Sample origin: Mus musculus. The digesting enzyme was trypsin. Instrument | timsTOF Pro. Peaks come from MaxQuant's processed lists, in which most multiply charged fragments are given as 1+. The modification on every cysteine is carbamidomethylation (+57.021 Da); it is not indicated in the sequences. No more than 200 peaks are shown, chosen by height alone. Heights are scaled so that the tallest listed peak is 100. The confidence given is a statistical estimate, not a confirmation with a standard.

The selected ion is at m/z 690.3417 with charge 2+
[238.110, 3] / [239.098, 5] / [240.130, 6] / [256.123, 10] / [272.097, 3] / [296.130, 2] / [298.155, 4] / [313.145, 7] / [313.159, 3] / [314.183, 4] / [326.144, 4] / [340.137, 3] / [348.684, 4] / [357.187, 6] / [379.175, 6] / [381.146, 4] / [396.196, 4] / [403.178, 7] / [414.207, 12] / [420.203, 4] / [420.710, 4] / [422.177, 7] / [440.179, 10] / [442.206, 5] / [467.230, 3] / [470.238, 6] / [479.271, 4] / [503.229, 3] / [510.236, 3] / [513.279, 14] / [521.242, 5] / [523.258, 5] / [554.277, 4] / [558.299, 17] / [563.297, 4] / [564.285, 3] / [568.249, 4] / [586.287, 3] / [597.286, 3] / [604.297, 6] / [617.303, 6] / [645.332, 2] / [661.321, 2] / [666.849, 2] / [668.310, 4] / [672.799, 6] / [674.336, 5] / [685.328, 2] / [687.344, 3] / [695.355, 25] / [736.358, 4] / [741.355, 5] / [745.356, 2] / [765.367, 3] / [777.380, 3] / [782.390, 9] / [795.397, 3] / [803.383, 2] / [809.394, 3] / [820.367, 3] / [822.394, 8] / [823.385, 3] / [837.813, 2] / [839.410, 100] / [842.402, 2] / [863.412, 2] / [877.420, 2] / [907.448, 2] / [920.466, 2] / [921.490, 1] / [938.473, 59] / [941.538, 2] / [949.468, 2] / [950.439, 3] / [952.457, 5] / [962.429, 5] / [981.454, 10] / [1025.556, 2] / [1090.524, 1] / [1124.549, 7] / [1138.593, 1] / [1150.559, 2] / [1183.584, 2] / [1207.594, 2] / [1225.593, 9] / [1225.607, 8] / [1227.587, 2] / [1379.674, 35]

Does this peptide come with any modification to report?
No, none to report.

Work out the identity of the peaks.
y8^2 420.203
b4 442.206
b5-18 523.258
y10-17^2 554.277
y5 558.299
y11-18^2 604.297
b7 685.328
y6 695.355
y7-17 765.367
y7 782.390
b8 822.394
y8 839.410
y9-18 920.466
y9 938.473
b10-18 962.429
y10 1124.549
y11-18 1207.594
y11 1225.607
prec 1379.674

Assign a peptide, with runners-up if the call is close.
GPTWVGSHGTPQR
Probability correct: 99%

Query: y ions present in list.
y5, y6, y7, y8, y9, y10 and y11.

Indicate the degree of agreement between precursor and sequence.
The calculated m/z is 690.3444, so the error is -3.9 ppm.

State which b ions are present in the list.
b4, b7 and b8.